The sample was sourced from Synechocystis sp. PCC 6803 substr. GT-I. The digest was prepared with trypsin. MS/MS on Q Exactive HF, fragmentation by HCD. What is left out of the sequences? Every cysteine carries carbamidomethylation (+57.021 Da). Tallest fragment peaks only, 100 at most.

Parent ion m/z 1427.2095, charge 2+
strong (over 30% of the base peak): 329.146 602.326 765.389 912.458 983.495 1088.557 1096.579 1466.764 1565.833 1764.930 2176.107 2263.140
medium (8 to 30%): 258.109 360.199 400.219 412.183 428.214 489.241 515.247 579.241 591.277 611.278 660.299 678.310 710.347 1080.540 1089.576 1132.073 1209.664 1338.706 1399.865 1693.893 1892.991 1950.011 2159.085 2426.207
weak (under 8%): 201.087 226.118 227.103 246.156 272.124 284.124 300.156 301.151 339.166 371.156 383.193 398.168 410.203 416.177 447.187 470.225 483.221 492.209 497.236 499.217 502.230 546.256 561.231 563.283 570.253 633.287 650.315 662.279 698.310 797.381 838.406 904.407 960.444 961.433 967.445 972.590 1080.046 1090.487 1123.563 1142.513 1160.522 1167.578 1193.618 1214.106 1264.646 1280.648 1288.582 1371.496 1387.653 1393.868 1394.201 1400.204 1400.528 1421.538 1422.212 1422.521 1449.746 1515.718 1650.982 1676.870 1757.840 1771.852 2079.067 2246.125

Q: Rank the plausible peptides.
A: GAEAVYSPEGQAQVQELIAFYLENAR
P(correct): 99%

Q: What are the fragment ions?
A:
201.087: int. AE
227.103: int. PE
246.156: y2
258.109: b3
272.124: int. AEA
284.124: int. PEG
300.156: int. EAV
301.151: a4
329.146: b4
360.199: y3
371.156: int. SPEG
400.219: a5
410.203: b5-H2O
412.183: int. PEGQ
428.214: b5
483.221: int. PEGQA
489.241: y4
563.283: a6
591.277: b6
602.326: y5
611.278: int. PEGQAQ
650.315: a7
660.299: b7-H2O
678.310: b7
765.389: y6
904.407: b9
912.458: y7
961.433: b10
983.495: y8
1080.046: y19-NH3^2+
1080.540: y19-NH3^2+ M+1
1088.557: y19^2+
1096.579: y9
1123.563: y20-NH3^2+
1132.073: y20^2+
1142.513: b12-H2O
1160.522: b12
1209.664: y10
1288.582: b13
1338.706: y11
1387.653: b14
1449.746: y12-NH3
1466.764: y12
1515.718: b15
1565.833: y13
1676.870: y14-NH3
1693.893: y14
1757.840: b17
1764.930: y15
1892.991: y16
1950.011: y17
2079.067: y18
2159.085: y19-NH3
2176.107: y19
2246.125: y20-NH3
2263.140: y20
2426.207: y21

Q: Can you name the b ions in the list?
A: b3, b4, b5, b6, b7, b9, b10, b12, b13, b14, b15 and b17.